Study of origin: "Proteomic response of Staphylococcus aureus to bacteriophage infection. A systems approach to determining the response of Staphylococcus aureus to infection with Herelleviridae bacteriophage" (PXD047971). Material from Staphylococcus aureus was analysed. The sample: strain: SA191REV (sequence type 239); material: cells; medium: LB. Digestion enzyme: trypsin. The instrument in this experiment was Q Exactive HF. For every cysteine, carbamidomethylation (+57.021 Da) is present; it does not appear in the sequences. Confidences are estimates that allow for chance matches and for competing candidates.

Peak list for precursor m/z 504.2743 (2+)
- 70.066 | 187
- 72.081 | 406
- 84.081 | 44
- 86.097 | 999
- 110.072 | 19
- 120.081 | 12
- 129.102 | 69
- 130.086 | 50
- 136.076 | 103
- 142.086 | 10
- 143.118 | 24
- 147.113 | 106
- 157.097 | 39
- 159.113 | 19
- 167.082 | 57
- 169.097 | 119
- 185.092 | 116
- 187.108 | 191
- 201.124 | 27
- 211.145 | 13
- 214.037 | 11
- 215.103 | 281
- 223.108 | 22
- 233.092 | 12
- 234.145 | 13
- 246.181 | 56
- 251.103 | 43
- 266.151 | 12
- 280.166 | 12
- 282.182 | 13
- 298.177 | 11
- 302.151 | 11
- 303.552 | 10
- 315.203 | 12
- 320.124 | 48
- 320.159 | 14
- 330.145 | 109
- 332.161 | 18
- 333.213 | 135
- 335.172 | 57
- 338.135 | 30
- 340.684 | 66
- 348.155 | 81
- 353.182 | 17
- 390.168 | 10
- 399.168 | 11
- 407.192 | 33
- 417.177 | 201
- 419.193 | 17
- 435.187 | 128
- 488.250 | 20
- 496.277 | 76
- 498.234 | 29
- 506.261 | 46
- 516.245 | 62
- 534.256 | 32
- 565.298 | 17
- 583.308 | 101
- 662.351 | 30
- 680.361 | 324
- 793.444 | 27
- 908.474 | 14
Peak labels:
- y1, 147.113
- y2, 246.181
- y3, 333.213
- y4, 496.277
- y5, 583.308
- y6, 680.361
- y6²⁺, 340.684
- y7, 793.444
- y8, 908.474
- b2, 215.103
- y1-H2O, 129.102
- y1-NH3, 130.086
- y3-H2O, 315.203
- y5-H2O, 565.298
- y6-H2O, 662.351
- a2, 187.108
- int(PS-CO), 157.097
- int(PS-H2O), 167.082
- int(PS), 185.092
- int(IP), 211.145
- int(SY-CO), 223.108
- int(SY-H2O), 233.092
- int(SY), 251.103
- int(IPS-H2O), 280.166
- int(IPS), 298.177
- int(SYS-H2O), 320.124
- int(PSY-H2O), 330.145
- int(SYS), 338.135
- int(PSY), 348.155
- int(PSYS), 435.187
- int(PSYSV), 534.256
- imm. P, 70.066
- imm. V, 72.081
- imm. K-NH3, 84.081
- imm. L/I, 86.097
- imm. Y, 136.076
Sequences that fit:
1. VDIPSYSVK, 99%
Molecular formula: C46H74N10O15
Precursor mass error: +0.5 ppm
Intensity explained: 83%
Protein match: Small ribosomal subunit protein uS4 (rpsD, P66562)
Position in protein: 126-134
Taxon: Staphylococcus aureus
Observed mass: 1006.534 Da
Order not shown by the fragments: none